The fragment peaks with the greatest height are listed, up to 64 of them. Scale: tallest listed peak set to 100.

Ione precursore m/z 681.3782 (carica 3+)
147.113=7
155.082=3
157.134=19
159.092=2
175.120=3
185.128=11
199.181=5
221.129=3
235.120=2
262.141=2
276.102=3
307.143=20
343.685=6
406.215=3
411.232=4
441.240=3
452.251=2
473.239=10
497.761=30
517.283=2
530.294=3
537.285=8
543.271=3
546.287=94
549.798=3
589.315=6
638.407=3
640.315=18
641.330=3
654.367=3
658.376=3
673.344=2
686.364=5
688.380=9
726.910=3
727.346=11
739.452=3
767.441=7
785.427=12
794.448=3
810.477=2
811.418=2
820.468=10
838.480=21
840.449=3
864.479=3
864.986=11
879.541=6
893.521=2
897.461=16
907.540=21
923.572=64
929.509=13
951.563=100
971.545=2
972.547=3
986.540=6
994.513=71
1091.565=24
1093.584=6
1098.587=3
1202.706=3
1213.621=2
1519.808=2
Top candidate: ALEGLRPTIPPGISPHVC[+57.0215]K, probability 99%
Modified residues: carbamidomethylation on C18; Chemical formula: C91H152N26O25S; Precursor mass error: -0.7 ppm; Neutral mass: 2041.113 Da; Order not shown by the fragments: A1-L2, G4-T8
Marked peaks:
mz,ion
147.113,y1
155.082,internal PG
157.134,a2
185.128,b2
235.120,internal PH
307.143,y2
406.215,y3
411.232,b8-NH3^2+
452.251,internal PPGIS
497.761,y9^2+
537.285,y10-H2O^2+
543.271,y4
546.287,y10^2+
640.315,y5
727.346,y6
820.468,b8-H2O
838.480,b8
840.449,y7
864.986,y16^2+
897.461,y8
923.572,a9
929.509,y17^2+
951.563,b9
994.513,y9
1091.565,y10
1202.706,b12

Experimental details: The specimen is from Homo sapiens. Sample details: run type: fraction series; strain: Hep3B; material: cells; health: hepatocellular carcinoma; method: Q Exactive, data-dependent LC-MS/MS; fraction: fraction 14. How were the ions fragmented? By HCD.